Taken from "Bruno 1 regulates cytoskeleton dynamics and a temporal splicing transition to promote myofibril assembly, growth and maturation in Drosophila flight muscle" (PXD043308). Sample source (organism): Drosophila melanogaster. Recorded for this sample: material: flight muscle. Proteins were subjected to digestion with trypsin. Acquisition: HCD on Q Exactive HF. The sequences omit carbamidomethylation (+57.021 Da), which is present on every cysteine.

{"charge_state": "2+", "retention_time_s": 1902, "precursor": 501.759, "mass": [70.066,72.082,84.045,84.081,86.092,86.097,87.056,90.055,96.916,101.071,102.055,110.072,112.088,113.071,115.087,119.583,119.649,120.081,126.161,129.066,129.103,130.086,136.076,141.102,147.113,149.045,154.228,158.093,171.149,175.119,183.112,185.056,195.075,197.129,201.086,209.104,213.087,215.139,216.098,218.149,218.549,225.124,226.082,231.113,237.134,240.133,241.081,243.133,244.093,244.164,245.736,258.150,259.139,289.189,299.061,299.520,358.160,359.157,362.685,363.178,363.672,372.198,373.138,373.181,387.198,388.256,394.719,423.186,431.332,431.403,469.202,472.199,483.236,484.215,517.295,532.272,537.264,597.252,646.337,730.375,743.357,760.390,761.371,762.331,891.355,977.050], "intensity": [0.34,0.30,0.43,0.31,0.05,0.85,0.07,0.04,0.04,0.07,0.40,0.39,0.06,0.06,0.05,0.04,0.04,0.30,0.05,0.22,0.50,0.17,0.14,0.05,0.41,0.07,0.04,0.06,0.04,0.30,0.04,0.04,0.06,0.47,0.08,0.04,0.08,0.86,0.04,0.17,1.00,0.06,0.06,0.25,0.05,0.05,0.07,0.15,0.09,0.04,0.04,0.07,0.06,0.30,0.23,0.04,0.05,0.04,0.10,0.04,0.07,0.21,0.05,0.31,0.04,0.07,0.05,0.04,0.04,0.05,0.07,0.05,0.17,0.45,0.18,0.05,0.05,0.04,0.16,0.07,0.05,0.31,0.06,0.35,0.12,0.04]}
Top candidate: EINEEVAAK (firm)
PTMs: none
Calculated monoisotopic mass: 1001.5029 Da
Intensity explained: 44%
Cleavages seen: 7 of 8
Interpreted peaks: a2 at 215.14, Imm-L/I at 86.10, y1-H2O at 129.10, Imm-E-H2O at 84.05, y1 at 147.11, a1 at 102.06, Imm-K-NH3 at 84.08, y7 at 760.39, y3 at 289.19, Imm-V at 72.08, y5 at 517.30, y1-NH3 at 130.09, y2 at 218.15, y6 at 646.34, b2 at 243.13, y4 at 388.26, Imm-N at 87.06, b4-NH3 at 469.20, b2-H2O at 225.12, y7-NH3 at 743.36, internal-NEE at 373.14, internal-EEV at 358.16, b5-H2O at 597.25